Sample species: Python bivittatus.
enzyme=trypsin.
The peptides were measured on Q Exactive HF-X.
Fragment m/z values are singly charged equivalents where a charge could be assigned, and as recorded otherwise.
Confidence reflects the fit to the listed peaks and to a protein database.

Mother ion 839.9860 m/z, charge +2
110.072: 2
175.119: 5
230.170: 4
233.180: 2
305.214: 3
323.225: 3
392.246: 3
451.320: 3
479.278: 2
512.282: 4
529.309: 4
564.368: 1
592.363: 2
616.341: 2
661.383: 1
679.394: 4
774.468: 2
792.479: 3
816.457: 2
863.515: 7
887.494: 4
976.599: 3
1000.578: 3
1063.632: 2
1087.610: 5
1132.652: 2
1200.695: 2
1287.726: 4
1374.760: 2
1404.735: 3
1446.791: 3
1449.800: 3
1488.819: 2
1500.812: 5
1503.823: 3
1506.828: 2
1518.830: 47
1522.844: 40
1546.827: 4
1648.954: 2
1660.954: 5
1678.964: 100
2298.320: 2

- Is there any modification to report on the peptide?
  Yes. Modification entry: a TMTpro tag on the N-terminus.

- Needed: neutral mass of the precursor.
  Mass (neutral) 1677.957 Da, computed as (m/z − 1.00728) × 2.

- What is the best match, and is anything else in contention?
  [TMTpro]-SSLSLALSSPGSLR
Match confidence: firm, 99%

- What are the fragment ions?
  175.12 is y1, 529.31 is y5, 616.34 is y6, 816.46 is y8, 887.49 is y9, 1000.58 is y10, 1087.61 is y11, 1200.70 is y12, 1287.73 is y13, 392.25 is b1, 479.28 is b2, 592.36 is b3, 679.39 is b4, 792.48 is b5, 863.52 is b6, 976.60 is b7, 1063.63 is b8, 512.28 is y5-NH3, 661.38 is b4-H2O, 774.47 is b5-H2O, 1132.65 is b9-H2O, 564.37 is a3, 1678.96 is parent, 305.21 is cleaved tag

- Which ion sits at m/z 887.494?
  m/z 887.494 is assigned as y9, that is, the last 9 residues (ALSSPGSLR), charge 1+.

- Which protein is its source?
  Suppressor protein SRP40-like (LOC103063241, A0A9F2RFM3), residues 218 to 231.

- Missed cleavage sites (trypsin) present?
  No missed cleavages.

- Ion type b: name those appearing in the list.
  b1, b2, b3, b4, b5, b6, b7 and b8.